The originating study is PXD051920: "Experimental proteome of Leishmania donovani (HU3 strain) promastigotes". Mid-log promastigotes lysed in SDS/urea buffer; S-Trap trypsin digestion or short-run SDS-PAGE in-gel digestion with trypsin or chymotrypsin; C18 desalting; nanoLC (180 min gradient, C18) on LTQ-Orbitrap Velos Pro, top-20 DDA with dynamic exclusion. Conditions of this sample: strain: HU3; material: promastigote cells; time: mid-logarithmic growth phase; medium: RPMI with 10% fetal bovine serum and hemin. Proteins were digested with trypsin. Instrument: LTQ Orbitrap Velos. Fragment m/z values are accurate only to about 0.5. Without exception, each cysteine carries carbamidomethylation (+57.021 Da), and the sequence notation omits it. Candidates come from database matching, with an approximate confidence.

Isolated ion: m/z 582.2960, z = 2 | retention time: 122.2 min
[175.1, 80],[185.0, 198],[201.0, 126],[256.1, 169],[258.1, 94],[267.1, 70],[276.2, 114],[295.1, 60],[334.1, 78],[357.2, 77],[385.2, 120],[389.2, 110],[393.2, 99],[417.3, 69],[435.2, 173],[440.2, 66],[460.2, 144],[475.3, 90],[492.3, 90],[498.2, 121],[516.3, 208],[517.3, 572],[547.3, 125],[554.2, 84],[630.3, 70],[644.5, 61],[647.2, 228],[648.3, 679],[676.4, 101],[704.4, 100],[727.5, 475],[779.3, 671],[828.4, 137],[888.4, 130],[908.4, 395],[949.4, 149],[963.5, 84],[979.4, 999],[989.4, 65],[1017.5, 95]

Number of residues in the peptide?
Its length is 11 residues.

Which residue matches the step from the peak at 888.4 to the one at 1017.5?
A residue mass of 129.0, that of glutamate (E), matches the observed gap of 129.1.

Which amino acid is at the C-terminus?
Lysine (K).

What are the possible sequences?
1. ALAEMMGAIEK - 0.99

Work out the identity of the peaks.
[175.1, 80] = none,[185.0, 198] = b2+,[201.0, 126] = none,[256.1, 169] = b3+,[258.1, 94] = y2-H2O+,[267.1, 70] = none,[276.2, 114] = y2+,[295.1, 60] = none,[334.1, 78] = none,[357.2, 77] = a4+,[385.2, 120] = b4+,[389.2, 110] = y3+,[393.2, 99] = none,[417.3, 69] = none,[435.2, 173] = none,[440.2, 66] = none,[460.2, 144] = y4+,[475.3, 90] = none,[492.3, 90] = none,[498.2, 121] = b5-H2O+,[516.3, 208] = b5+,[517.3, 572] = y5+,[547.3, 125] = y10++,[554.2, 84] = none,[630.3, 70] = y6-H2O+,[644.5, 61] = none,[647.2, 228] = b6+,[648.3, 679] = y6+,[676.4, 101] = none,[704.4, 100] = b7+,[727.5, 475] = none,[779.3, 671] = y7+,[828.4, 137] = none,[888.4, 130] = b9+,[908.4, 395] = y8+,[949.4, 149] = none,[963.5, 84] = none,[979.4, 999] = y9+,[989.4, 65] = a10+,[1017.5, 95] = b10+

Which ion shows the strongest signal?
It is y9+ at m/z 979.4: the last 9 residues (AEMMGAIEK), charge 1+.

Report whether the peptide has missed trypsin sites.
There are none.